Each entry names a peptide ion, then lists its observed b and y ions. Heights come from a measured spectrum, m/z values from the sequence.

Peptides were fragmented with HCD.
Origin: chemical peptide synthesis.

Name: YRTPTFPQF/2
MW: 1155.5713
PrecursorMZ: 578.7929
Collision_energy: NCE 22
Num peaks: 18
166.0863 10 y_1+
294.1448 2 y_2+
310.1635 1 b_5++
320.1717 3 b_2+
383.6978 1 b_6++
391.1976 63 y_3+
421.2194 3 b_3+
432.2242 15 b_7++
496.2534 22 b_8++
518.2722 1 b_4+
538.2660 5 y_4+
619.3198 8 b_5+
736.3665 2 y_6+
766.3882 100 b_6+
837.4141 2 y_7+
863.4410 1 b_7+
991.4996 13 b_8+
993.5153 1 y_8+

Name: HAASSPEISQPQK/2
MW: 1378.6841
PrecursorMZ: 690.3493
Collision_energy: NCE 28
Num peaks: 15
147.1128 16 y_1+
209.1033 100 b_2+
280.1404 16 b_3+
367.1725 9 b_4+
372.2242 53 y_3+
454.2045 19 b_5+
587.3148 12 y_5+
680.2998 13 b_7+
700.3988 7 y_6+
926.4942 33 y_8+
1008.4745 31 b_10+
1013.5262 11 y_9+
1100.5582 23 y_10+
1171.5953 63 y_11+
1242.6324 32 y_12+

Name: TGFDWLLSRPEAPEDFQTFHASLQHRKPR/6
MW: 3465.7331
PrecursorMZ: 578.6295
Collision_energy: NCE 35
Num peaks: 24
159.0764 29 b_2+
175.1190 40 y_1+
272.1717 34 y_2+
306.1448 12 b_3+
410.5706 37 y_10+++
421.1718 37 b_4+
459.5934 10 y_11+++
493.2760 17 y_12+++
511.3043 17 y_8++
535.9622 7 y_13+++
538.7798 6 b_9++
546.8229 70 y_9++
584.9850 17 y_14+++
607.2511 21 b_5+
615.3524 100 y_10++
623.3273 29 y_15+++
666.3416 18 y_16+++
687.3461 15 b_12++
688.8865 59 y_11++
698.6924 10 y_17+++
739.4104 91 y_12++
803.4397 28 y_13++
934.4874 11 y_15++
995.4707 25 b_17++

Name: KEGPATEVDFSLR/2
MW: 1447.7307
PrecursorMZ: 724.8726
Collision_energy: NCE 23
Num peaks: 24
175.1190 20 y_1+
258.1448 20 b_2+
315.1663 15 b_3+
375.2350 9 y_3+
483.2562 11 b_5+
522.3035 100 y_4+
567.7931 20 y_10++
584.3038 11 b_6+
596.3038 43 y_11++
637.3304 19 y_5+
660.8251 26 y_12++
713.3464 9 b_7+
736.3988 28 y_6+
812.4149 8 b_8+
865.4414 24 y_7+
927.4418 62 b_9+
966.4891 26 y_8+
1037.5262 9 y_9+
1074.5103 3 b_10+
1134.5790 25 y_10+
1161.5422 6 b_11+
1191.6005 81 y_11+
1274.6263 7 b_12+
1320.6431 52 y_12+

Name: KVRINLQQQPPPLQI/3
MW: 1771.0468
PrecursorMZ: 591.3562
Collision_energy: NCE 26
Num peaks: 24
132.1019 27 y_1+
228.1707 2 b_2+
260.1605 23 y_2+
362.7451 1 b_6++
373.2445 1 y_3+
384.2718 1 b_3+
426.7743 2 b_7++
470.2973 2 y_4+
490.8036 6 b_8++
554.8329 100 b_9++
567.3501 2 y_5+
603.3593 44 b_10++
611.3987 1 b_5+
651.8857 31 b_11++
664.4028 6 y_6+
700.4120 13 b_12++
724.4828 1 b_6+
756.9541 82 b_13++
772.9490 1 y_13++
820.9834 35 b_14++
852.5414 2 b_7+
980.6000 2 b_8+
1108.6586 14 b_9+
1205.7113 1 b_10+

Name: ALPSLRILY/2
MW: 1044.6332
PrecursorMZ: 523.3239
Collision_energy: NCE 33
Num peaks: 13
182.0812 14 y_1+
185.1284 9 b_2+
295.1652 3 y_2+
369.2133 1 b_4+
376.2449 1 b_7++
431.2633 100 y_7++
564.3504 5 y_4+
638.3984 1 b_6+
677.4344 14 y_5+
751.4825 1 b_7+
764.4665 37 y_6+
861.5193 73 y_7+
864.5665 2 b_8+